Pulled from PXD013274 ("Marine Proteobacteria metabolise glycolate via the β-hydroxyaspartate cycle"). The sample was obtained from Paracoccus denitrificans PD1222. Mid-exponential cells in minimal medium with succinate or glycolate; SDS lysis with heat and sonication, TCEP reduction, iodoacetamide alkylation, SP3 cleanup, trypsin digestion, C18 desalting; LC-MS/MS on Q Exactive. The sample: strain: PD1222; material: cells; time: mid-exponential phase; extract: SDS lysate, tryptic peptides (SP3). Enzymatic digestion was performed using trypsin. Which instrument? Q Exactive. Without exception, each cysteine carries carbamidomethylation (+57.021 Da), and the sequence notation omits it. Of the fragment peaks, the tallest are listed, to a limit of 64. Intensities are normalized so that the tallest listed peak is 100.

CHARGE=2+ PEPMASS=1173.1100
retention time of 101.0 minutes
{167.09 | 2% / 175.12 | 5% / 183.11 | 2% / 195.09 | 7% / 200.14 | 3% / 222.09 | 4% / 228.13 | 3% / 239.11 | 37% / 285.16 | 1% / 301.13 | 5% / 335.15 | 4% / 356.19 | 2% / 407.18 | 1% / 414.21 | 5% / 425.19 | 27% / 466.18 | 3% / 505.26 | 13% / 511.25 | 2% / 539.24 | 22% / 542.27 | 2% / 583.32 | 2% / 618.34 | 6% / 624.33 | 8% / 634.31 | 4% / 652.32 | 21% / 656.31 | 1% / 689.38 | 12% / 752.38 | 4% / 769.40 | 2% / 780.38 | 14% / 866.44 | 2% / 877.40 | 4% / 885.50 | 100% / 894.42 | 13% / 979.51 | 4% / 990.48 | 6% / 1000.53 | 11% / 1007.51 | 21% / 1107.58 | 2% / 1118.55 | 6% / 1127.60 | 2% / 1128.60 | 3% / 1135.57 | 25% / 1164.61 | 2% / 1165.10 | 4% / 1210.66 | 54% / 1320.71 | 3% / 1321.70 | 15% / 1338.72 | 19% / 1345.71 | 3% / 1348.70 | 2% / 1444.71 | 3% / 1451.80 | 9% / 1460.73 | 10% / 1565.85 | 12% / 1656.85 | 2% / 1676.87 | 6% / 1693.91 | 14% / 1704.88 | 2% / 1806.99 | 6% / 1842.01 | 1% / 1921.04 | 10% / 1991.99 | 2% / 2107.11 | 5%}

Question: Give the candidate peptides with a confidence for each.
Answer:
  THWNIQNIQPIDPVALGLCR, 0.99

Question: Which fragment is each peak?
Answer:
y1+: 175.12
y2+: 335.15
y4+: 505.26
y5+: 618.34
y6+: 689.38
y8+: 885.50
y9+: 1000.53
y11+: 1210.66
y12+: 1338.72
y13+: 1451.80
y14+: 1565.85
y15+: 1693.91
y16+: 1806.99
y17+: 1921.04
y18+: 2107.11
b2+: 239.11
b3+: 425.19
b4+: 539.24
b5+: 652.32
b6+: 780.38
b7+: 894.42
b8+: 1007.51
b9+: 1135.57
b11+: 1345.71
b12+: 1460.73
b14+: 1656.85
y12-H2O+: 1320.71
y12-NH3+: 1321.70
y15-NH3+: 1676.87
b3-H2O+: 407.18
b5-H2O+: 634.31
b7-NH3+: 877.40
b8-NH3+: 990.48
a5+: 624.33
a8+: 979.51
prec-NH3++: 1164.61
int NI-CO: 200.14
int NI: 228.13
int WN: 301.13
int NIQ: 356.19
int WNI: 414.21
int WNIQ: 542.27
prec-NH3++ M+1: 1165.10